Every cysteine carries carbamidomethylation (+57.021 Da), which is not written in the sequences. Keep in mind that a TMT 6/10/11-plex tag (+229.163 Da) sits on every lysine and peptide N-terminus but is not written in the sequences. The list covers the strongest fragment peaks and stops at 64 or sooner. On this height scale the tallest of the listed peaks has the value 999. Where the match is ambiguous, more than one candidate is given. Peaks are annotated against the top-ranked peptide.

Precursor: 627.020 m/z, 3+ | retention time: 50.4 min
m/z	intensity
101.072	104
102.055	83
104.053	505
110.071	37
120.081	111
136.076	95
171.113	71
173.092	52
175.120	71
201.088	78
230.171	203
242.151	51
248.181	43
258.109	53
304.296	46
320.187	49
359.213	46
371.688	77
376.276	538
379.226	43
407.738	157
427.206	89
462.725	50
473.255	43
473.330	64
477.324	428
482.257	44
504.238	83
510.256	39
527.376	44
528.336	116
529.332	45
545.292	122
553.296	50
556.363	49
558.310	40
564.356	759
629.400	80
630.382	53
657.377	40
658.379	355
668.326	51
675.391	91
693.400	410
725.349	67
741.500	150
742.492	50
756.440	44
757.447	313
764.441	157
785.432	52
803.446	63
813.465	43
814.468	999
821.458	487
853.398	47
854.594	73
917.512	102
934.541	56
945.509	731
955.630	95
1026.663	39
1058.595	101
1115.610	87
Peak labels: y(1) (376.28), y(2) (477.32), y(3) (564.36), y(4) (693.40), y(5) (764.44), y(6) (821.46), y(7) (934.54), b(1) (359.21), b(2) (545.29), b(3) (658.38), b(4) (757.45), b(5) (814.47), b(6) (945.51), b(7) (1058.60), b(8) (1115.61), y(4)-H2O (675.39), y(6)-H2O (803.45), y(7)-NH3 (917.51), y(9)-NH3^2 (553.30), a(3) (630.38), int(LG) (171.11), int(AE-CO) (173.09), int(AE) (201.09), int(LGA) (242.15), int(GAE) (258.11), imm E (102.06), imm M (104.05), tag ion (230.17)
Peptide matches:
#1 EWLVGMLGAESTK (confidence 99%)
Mods: only the fixed ones; Elemental formula: C79[13C]8H141N17[15N]2O24S; Cleavages seen: 12 of 12; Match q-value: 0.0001; Protein: DNA topoisomerase 2 (Top2b, A0A8I5Y7L4); Location: 1044-1056; Observed mass: 1878.038 Da
Apparently also in the isolation window: HDADGQATLLNLLLR (3+), giving y(1) (175.12), b(2) (482.26), b(4) (668.33), y(6) (741.50), b(6) (853.40), y(8) (955.63), y(9) (1026.66)

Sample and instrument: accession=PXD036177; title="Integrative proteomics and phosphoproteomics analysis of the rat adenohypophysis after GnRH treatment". Material from Rattus norvegicus was analysed. Experimental condition: material: adenohypophysis; multiplexed conditions: negative control and GnRH (gonadorelin) treated. enzyme=trypsin. Mass spectrometer Q Exactive HF, fragmentation HCD.